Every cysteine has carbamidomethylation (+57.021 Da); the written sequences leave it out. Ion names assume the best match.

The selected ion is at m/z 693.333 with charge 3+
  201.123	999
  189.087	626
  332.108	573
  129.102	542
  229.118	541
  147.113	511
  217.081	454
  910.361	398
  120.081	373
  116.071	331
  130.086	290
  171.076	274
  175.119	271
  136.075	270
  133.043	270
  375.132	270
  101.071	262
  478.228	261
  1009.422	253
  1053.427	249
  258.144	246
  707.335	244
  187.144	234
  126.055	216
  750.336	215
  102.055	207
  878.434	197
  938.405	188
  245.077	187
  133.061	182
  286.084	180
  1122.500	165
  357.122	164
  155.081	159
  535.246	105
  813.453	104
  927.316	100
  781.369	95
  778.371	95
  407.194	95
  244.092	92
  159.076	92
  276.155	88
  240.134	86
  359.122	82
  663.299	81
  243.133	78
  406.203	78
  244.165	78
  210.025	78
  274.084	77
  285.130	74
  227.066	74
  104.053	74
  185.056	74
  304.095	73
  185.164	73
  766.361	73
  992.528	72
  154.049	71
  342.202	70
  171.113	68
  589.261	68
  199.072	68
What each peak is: y1 = 175.119 | y4 = 406.203 | y5 = 535.246 | y6 = 663.299 | y7 = 750.336 | y8 = 910.361 | y9 = 1009.422 | b2 = 229.118 | b3 = 342.202 | a2 = 201.123 | imm(Q) = 101.071 | imm(E) = 102.055 | imm(C(cam)) = 133.043
First choice: DILSN(deam)GQQVLVCSQEGSSR
Confidence in the match: 0.80
Could also be: DILSNGQQ(deam)VLVCSQEGSSR (confidence 0.10); DILSNGQ(deam)QVLVCSQEGSSR (confidence 0.10)
These differ only in where the modification sits.
Protein match: ATP-dependent (S)-NAD(P)H-hydrate dehydratase (NAXD, Q8IW45); Position in protein: 250-268; Taxon: Homo sapiens; Neutral mass: 2076.977 Da

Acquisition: Sample from Homo sapiens. Experimental condition: run type: fraction series; material: post-mortem brain tissue; clinical group: dementia; fraction: ERLIC fraction 17. Digestion: trypsin. MS/MS fragmentation: HCD.